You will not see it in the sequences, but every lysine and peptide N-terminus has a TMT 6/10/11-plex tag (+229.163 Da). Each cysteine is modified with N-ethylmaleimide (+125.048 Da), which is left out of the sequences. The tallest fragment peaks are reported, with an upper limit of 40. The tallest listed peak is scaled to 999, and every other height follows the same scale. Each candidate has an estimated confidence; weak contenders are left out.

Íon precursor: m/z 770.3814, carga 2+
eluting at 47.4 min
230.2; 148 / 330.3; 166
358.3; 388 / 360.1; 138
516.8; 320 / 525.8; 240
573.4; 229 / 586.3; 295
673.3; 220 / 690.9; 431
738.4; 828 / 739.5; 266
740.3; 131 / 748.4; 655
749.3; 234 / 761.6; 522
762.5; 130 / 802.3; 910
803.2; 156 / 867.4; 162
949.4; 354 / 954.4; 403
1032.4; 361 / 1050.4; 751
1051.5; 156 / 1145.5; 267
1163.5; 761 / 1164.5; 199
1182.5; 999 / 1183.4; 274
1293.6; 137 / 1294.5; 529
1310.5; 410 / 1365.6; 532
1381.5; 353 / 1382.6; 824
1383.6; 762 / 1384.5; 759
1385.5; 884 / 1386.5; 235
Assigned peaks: y(9) (1182.5), b(4) (802.3), y(6) (738.4), b(7) (1163.5), b(6) (1050.4), b(9) (1365.6), b(8) (1294.5), precursor-H2O^2+ (761.6), y(8) (954.4), b(1) (358.3), b(6)-H2O (1032.4), b(5) (949.4), b(2) (586.3), y(9) isotope (1183.4), b(7)-H2O (1145.5), y(6) isotope (739.5), b(3) (673.3), b(7) isotope (1164.5), a(1) (330.3), y(7) (867.4), b(4) isotope (803.2), b(6) isotope (1051.5), y(3)-NH3 (360.1)
Rank 1: QCSEFTLMAR - 99%
Elemental formula: C63[13C]4H107N16[15N]O20S2; Calculated monoisotopic mass: 1538.7424 Da; Share of listed intensity explained: 58%; Backbone bonds with an ion: 9 of 9; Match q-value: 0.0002; Neutral mass: 1538.748 Da

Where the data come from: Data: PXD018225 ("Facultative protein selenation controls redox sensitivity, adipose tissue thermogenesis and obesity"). This sample is of Mus musculus origin. Tissue homogenized with TCEP and iodoacetamide or NEM alkylation, LysC/trypsin digestion, C18 SPE; nanoLC C18 180 min gradient, data-dependent MS/MS on Orbitrap (Fusion/Velos), some experiments with TMT SPS-MS3 quantitation. Peptides were produced with trypsin as the protease. Fragmentation by CID; spectra measured on LTQ Orbitrap Velos. The fragment scans are low resolution (about ±0.5 m/z).